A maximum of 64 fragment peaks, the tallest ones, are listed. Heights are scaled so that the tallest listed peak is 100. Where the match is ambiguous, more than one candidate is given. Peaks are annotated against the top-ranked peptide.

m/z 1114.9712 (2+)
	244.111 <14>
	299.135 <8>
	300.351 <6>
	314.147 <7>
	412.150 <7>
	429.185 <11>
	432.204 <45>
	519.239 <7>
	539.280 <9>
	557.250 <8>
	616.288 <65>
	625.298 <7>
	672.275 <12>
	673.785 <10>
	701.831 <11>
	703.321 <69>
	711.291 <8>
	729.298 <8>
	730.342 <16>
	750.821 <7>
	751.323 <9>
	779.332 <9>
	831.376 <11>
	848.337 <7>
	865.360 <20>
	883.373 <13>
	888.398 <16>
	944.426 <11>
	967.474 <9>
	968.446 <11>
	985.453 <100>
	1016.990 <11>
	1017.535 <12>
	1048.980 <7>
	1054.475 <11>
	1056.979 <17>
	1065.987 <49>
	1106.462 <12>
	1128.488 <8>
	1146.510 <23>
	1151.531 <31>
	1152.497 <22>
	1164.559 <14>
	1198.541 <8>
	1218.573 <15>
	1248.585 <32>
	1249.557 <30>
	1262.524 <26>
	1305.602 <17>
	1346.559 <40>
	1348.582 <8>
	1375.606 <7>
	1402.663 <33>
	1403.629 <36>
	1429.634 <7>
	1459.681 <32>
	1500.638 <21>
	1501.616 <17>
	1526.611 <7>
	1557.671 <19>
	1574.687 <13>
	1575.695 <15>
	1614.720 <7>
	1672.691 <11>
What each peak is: 432.204 y3+, 519.239 y4+, 616.288 y5+, 703.321 y6+, 831.376 y7+, 888.398 y8+, 985.453 y9+, 1346.559 y12+, 673.785 y12++, 1500.638 y14+, 750.821 y14++, 1557.671 y15+, 779.332 y15++, 1672.691 y16+, 244.111 b2+, 429.185 b4+, 557.250 b5+, 672.275 b6+, 729.298 b7+, 883.373 b9+, 1526.611 b15+, 1054.475 y10-H3PO4+, 1151.531 y11-H3PO4+, 1248.585 y12-H3PO4+, 1305.602 y13-H3PO4+, 1402.663 y14-H3PO4+, 701.831 y14-H3PO4++, 1459.681 y15-H3PO4+, 730.342 y15-H3PO4++, 944.426 y19-H3PO4++, 711.291 b7-H2O+, 865.360 b9-H2O+, 1146.510 b12-H3PO4+, 1065.987 precursor-H3PO4++, 1106.462 precursor-NH3++, 314.147 int. GQQ, 751.323 y14++ 13C
Sequences that fit:
  GWGQQDGPGPPS[+79.9663]PGQSPSPC[+57.0215]R (prob. 99%)
Modified residues: phosphorylation on S12 and carbamidomethylation on C20
Molecular formula: C90H134N29O34PS
Error: +7.7 ppm
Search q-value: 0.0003
Source protein: Capping protein, Arp2/3 and myosin-I linker protein 2 (CARMIL2, Q6F5E8)
Location: 1304-1324
Observed mass: 2227.928 Da

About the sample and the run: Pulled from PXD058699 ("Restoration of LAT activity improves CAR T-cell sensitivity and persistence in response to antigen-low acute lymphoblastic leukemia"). The specimen is from Homo sapiens. The digest was prepared with trypsin. Note that the data were acquired on Q Exactive HF-X with HCD fragmentation.